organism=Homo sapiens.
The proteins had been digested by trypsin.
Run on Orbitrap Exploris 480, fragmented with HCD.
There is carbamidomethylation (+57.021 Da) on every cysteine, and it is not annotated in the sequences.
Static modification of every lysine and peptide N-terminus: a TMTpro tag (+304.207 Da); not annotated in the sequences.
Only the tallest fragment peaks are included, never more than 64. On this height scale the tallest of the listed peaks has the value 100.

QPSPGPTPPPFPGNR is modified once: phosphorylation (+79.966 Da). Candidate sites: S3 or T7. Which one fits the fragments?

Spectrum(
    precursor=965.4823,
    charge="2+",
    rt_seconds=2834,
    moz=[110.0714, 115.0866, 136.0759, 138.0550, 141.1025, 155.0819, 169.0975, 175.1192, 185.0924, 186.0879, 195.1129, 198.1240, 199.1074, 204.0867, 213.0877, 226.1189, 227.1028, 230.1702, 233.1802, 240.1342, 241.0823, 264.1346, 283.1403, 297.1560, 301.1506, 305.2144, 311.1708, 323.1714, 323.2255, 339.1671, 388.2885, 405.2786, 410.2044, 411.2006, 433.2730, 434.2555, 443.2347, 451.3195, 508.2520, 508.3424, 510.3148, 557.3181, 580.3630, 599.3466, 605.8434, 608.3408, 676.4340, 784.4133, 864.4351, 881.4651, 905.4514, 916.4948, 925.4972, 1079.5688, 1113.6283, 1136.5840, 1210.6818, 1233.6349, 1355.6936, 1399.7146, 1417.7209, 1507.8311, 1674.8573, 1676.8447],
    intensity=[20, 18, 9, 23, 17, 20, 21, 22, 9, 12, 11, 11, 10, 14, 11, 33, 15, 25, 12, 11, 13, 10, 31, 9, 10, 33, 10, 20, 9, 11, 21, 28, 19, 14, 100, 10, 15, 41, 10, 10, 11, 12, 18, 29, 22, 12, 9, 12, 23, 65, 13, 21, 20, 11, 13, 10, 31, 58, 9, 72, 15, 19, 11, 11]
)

Fits S3, not T7: y10 at 1079.5688, y11 at 1136.5840 and y12 at 1233.6349. Site assignment: S3 (QPS[+79.9663]PGPTPPPFPGNR).

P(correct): 99%
Interpreted peaks: y1 at 175.1192, y4 at 443.2347, y7 at 784.4133, y8 at 881.4651, y10 at 1079.5688, y11 at 1136.5840, y12 at 1233.6349, b1 at 433.2730, y8-NH3 at 864.4351, y14-H3PO4 at 1399.7146, b3-H3PO4 at 599.3466, a1 at 405.2786, p-H3PO4(2+) at 916.4948, tag ion at 305.2144